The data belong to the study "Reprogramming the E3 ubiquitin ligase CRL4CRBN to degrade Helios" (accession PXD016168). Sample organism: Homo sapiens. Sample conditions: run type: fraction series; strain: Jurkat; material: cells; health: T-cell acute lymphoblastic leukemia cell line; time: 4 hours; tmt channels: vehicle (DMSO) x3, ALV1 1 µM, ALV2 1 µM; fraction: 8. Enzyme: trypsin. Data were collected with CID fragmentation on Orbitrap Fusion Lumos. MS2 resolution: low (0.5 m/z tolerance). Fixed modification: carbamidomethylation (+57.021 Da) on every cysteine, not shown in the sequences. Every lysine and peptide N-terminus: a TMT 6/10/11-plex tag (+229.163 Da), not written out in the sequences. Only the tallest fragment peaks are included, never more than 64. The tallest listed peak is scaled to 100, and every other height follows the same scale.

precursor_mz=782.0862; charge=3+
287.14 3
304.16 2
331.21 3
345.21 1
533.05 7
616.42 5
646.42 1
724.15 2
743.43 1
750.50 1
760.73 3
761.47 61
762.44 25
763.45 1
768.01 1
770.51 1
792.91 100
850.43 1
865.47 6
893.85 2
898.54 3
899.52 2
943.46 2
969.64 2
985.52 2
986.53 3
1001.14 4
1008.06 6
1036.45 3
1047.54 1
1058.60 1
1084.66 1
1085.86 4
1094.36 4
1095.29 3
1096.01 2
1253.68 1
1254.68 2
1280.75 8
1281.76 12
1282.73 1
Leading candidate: DTSLDFRPVVSPANGVEGVR - 99%
Modifications: only the fixed ones
Monoisotopic mass: 2343.2386 Da
Bond coverage: 10 of 19
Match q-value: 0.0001
From protein: RING finger protein 214 (RNF214, Q8ND24)
Position in protein: 166-185
Organism: Homo sapiens
Order taken from the database: T2-L4, F6-R7, P8-V9, P12-N14, G15-E17, G18-V19
Assigned peaks:
287.14 3 unassigned
304.16 2 unassigned
331.21 3 y(3)
345.21 1 b(1)
533.05 7 b(7)^2
616.42 5 y(6)
646.42 1 b(4)
724.15 2 b(11)^2
743.43 1 unassigned
750.50 1 unassigned
760.73 3 unassigned
761.47 61 b(5)
762.44 25 b(5)+i
763.45 1 unassigned
768.01 1 unassigned
770.51 1 unassigned
792.91 100 y(15)^2
850.43 1 unassigned
865.47 6 unassigned
893.85 2 unassigned
898.54 3 y(9)
899.52 2 unassigned
943.46 2 unassigned
969.64 2 unassigned
985.52 2 y(10)
986.53 3 unassigned
1001.14 4 unassigned
1008.06 6 unassigned
1036.45 3 unassigned
1047.54 1 unassigned
1058.60 1 unassigned
1084.66 1 y(11)
1085.86 4 b(19)^2
1094.36 4 unassigned
1095.29 3 unassigned
1096.01 2 unassigned
1253.68 1 unassigned
1254.68 2 unassigned
1280.75 8 y(13)
1281.76 12 unassigned
1282.73 1 unassigned